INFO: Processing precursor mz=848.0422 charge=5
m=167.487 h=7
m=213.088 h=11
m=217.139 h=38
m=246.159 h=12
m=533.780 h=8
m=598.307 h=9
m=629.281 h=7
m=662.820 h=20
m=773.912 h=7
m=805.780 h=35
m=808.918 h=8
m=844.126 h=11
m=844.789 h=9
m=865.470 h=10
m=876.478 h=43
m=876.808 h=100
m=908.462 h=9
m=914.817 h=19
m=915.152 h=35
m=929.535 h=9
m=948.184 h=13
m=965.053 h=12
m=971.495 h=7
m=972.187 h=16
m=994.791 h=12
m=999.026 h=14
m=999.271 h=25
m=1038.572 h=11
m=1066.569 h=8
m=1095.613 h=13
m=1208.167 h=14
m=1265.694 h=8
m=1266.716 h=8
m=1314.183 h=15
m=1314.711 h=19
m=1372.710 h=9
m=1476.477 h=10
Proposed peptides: {"MIGISHLWQEEAVDPDPELFAKLAAGLRQALVDFNDAR": "fairly high, 90%"}
Precursor error: +6.4 ppm | Share of listed intensity explained: 73% | Backbone bonds with an ion: 13 of 37 | Protein match: YicC family protein (C3Y92_05495, A0A4P6HIS1) | Position in protein: 110-147 | Residues the ladder does not order: M1-Q9, A12-V13, P17-L19, A24-D36, A37-R38
Fragment ions:
213.09: int(DP)
217.14: a2
246.16: y2
533.78: b9++
598.31: b10++
662.82: b11++
805.78: y22+++
808.92: y15++
844.13: y23+++
865.47: y16++
876.48: y24+++
876.81: y24+++ iso1
914.82: y25+++
915.15: y25+++ iso1
929.54: y17++
965.05: y18++
971.50: y27+++
1038.57: y19++
1066.57: b9
1208.17: y22++
1265.69: y23++
1314.18: y24++
1372.71: b25-H2O++

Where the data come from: Recorded for this sample: material: cells; genotype: wild type; treatment: electron donor: ethanol; dose: 20 mM; medium: sulfate basal medium with cobalt and vitamin B12; time: mid-exponential phase. Digestion of the proteins employed trypsin. The measurements used Orbitrap Exploris 480 as the mass spectrometer and HCD for fragmentation.